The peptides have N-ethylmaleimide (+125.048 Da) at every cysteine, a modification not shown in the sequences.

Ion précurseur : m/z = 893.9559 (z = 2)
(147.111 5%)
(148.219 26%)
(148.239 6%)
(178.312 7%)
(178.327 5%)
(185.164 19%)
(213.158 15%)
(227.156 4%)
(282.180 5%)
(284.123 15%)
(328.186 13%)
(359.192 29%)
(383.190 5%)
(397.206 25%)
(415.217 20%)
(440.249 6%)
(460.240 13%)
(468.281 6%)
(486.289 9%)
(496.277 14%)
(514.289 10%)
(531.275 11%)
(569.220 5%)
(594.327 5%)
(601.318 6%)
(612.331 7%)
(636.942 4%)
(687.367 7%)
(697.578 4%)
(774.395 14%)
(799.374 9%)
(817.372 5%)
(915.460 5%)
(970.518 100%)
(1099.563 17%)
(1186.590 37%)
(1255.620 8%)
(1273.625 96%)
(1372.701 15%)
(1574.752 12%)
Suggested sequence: LVDSVSSEPVSGVATPDK
How sure: 99%
Modified residues: none | Precursor error: -1.3 ppm | Share of listed intensity explained: 83% | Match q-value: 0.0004 | Species: Rhodotorula toruloides | Measured neutral mass: 1785.897 Da | Order not shown by the fragments: L1-V2, P9-V10, G12-V13, P16-D17
Explained peaks:
147.111 y1
185.164 a2
213.158 b2
328.186 b3
359.192 y3
397.206 b4-H2O
415.217 b4
440.249 internal PVSGV
460.240 y4
486.289 a5
496.277 b5-H2O
514.289 b5
531.275 y5
601.318 b6
612.331 y6-H2O
687.367 y7
774.395 y8
799.374 b8-H2O
970.518 y10
1099.563 y11
1186.590 y12
1255.620 y13-H2O
1273.625 y13
1372.701 y14
1574.752 y16

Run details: Species listed for the study: Yarrowia lipolytica and Rhodotorula toruloides. The sample: strain: IFO0880; material: cells; method: label-free data-dependent acquisition, Orbitrap Fusion Lumos. Digestion: trypsin. The fragmentation method was HCD.